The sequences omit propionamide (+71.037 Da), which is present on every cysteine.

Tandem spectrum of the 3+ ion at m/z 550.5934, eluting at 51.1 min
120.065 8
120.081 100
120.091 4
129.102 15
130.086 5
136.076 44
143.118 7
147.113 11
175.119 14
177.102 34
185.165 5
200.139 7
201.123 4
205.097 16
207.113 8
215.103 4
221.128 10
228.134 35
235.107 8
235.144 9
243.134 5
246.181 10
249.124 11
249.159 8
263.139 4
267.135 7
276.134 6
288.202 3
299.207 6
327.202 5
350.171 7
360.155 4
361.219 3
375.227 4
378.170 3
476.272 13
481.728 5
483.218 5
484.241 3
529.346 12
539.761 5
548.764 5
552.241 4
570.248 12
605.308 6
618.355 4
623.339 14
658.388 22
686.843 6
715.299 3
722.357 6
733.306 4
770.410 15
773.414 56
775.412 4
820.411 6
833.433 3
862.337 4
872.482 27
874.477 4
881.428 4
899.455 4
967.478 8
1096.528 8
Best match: EGAKDSYEFFTEVK
Probability: 0.99
Next best: none
Modifications: none; Elemental formula: C75H108N16O26; Precursor error: -2.2 ppm; Cleavages seen: 7 of 13; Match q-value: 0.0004; From protein: 2-aminomuconic semialdehyde dehydrogenase (ALDH8A1, Q0P5F9); Protein positions: 468-481; Species: Bos taurus; Measured neutral mass: 1648.758 Da; Stretches of unproven order: E1-Y7
What each peak is:
- 120.081: immonium F
- 129.102: y(1)-H2O
- 130.086: y(1)-NH3
- 136.076: immonium Y
- 147.113: y(1)
- 246.181: y(2)
- 375.227: y(3)
- 476.272: y(4)
- 483.218: b(5)-H2O
- 570.248: b(6)-H2O
- 623.339: y(5)
- 733.306: b(7)-H2O
- 770.410: y(6)
- 881.428: y(7)-H2O
- 899.455: y(7)
Probable co-eluting peptide: GGIVDEGALLR (2+, m/z 550.31): y(1) 175.119, b(3) 228.134, y(2) 288.202, b(4) 327.202, y(5) 529.346, y(6) 658.388, y(7) 773.414, y(8) 872.482

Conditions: Sample species: Bos taurus. The sample: strain: German Holstein; material: kidney cortex and medulla; medium: total mixed ration, 15% crude protein. Protease used: trypsin. Spectrometer: Q Exactive HF.